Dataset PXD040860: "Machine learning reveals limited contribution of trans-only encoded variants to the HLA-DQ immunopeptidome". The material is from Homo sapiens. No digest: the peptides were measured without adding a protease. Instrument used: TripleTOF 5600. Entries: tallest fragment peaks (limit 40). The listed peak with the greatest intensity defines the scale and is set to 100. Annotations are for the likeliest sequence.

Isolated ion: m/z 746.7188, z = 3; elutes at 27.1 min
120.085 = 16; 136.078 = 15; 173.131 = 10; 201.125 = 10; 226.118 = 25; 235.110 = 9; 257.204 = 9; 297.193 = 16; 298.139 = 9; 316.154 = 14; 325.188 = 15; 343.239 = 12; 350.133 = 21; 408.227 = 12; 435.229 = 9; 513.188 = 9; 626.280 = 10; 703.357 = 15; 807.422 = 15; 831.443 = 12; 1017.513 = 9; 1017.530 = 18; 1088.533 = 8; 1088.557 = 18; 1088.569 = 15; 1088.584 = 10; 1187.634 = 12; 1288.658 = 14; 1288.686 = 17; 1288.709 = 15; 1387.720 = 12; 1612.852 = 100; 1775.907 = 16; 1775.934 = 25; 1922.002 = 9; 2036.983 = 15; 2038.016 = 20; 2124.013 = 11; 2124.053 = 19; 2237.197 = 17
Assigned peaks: 343.239 y3+; 703.357 y7+; 831.443 y8+; 1017.530 y9+; 1088.569 y10+; 1187.634 y11+; 1288.686 y12+; 1612.852 y16+; 1775.934 y17+; 2038.016 y19+; 201.125 b2+; 316.154 b3+; 626.280 b5+; 298.139 b3-H2O+; 173.131 a2+; 226.118 int. PGA; 325.188 int. PGAV; 350.133 int. SDF; 136.078 immonium Y
Likeliest peptide: ISDFYPGAVTVAWKADSSPVK, 0.99
PTMs: none | Precursor error: -1.0 ppm | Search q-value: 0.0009 | Measured neutral mass: 2237.135 Da